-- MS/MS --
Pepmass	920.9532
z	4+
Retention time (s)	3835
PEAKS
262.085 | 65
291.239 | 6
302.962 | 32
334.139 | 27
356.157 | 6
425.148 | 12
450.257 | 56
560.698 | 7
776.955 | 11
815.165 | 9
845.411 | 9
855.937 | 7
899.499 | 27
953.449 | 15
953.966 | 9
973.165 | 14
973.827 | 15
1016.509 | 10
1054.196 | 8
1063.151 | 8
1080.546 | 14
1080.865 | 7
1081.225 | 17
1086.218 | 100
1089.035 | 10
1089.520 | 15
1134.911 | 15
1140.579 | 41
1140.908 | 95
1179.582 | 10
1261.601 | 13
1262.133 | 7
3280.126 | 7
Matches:
1) TC(+57.02)YPLESRPSLSLGTITDEEMKTGDPQETLRR: uncertain, 60%
2) anything else: uncertain, 40%
Neutral mass: 3679.784 Da
Fragment ions:
1086.218  y29^3
1140.908  y30^3 iso1
262.085  b2
450.257  y7^2
1140.579  y30^3
899.499  y7
953.449  y16^2
973.165  y26^3
425.148  b3
1089.035  y19^2
845.411  y14^2

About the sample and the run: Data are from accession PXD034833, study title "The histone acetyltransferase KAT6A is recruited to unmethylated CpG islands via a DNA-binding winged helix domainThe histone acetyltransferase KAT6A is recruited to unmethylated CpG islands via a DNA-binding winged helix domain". Species of origin: Homo sapiens. Affinity purification–mass spectrometry to identify interaction partners of the histone acetyltransferase KAT6A. FLAG-HA-tagged wild-type KAT6A, a winged helix WH1 KQ-AA DNA-binding mutant and a FLAG-HA-GFP control were stably expressed in HEK293 cells and immunoprecipitated, in biological triplicates. Conditions of this sample: strain: HEK293; material: cells; extract: FLAG immunoprecipitation. Cleavage enzyme: trypsin. Which instrument and fragmentation? Q Exactive HF and HCD.